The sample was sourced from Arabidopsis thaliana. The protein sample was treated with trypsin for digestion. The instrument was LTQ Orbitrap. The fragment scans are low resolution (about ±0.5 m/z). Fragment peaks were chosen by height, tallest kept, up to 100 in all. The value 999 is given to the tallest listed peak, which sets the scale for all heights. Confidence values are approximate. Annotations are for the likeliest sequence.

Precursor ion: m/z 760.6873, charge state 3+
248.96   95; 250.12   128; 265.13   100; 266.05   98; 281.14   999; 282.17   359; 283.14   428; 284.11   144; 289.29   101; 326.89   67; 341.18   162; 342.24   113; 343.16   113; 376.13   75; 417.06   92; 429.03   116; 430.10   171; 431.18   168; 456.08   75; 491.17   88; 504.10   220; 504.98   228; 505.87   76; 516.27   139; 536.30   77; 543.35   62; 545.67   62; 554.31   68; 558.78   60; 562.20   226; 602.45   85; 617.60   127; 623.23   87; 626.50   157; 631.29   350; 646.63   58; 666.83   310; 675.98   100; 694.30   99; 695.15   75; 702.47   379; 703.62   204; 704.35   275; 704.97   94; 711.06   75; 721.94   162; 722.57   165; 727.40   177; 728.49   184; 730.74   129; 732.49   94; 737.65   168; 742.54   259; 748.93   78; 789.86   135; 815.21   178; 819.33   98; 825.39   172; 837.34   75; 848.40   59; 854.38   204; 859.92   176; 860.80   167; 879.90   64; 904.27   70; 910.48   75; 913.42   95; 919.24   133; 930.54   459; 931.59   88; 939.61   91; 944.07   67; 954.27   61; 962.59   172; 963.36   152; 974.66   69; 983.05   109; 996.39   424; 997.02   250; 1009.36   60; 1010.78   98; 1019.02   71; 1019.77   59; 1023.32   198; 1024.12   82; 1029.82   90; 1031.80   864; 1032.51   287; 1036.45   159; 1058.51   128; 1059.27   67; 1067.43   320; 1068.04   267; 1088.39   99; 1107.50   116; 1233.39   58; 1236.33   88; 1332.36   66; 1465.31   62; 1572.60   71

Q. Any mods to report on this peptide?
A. Yes - oxidation on M1 and phosphorylation on S7.

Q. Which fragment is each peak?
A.
289.29,y3
516.27,y5
631.29,y6
702.47,y7
815.21,y8
930.54,y9
558.78,y11²⁺
623.23,y13²⁺
859.92,y17²⁺
376.13,b3
491.17,b4
562.20,b5
1036.45,b9
1107.50,b10
626.50,b12²⁺
675.98,b13²⁺
789.86,b15²⁺
996.39,b19²⁺
1031.80,b20²⁺
913.42,y9-NH3
904.27,y19-H3PO4²⁺
944.07,y19-H2O²⁺
1009.36,b10-H3PO4
1233.39,b12-H2O
666.83,b13-H2O²⁺
983.05,b20-H3PO4²⁺
825.39,b16²⁺ or b8-H3PO4
1067.43,b21²⁺ or y21²⁺
703.62,y7 M+1
931.59,y9 M+1

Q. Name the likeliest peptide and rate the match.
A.
1) M(+15.99)EVDAPS(+79.97)PIAGSVDLADNIAAK (99%)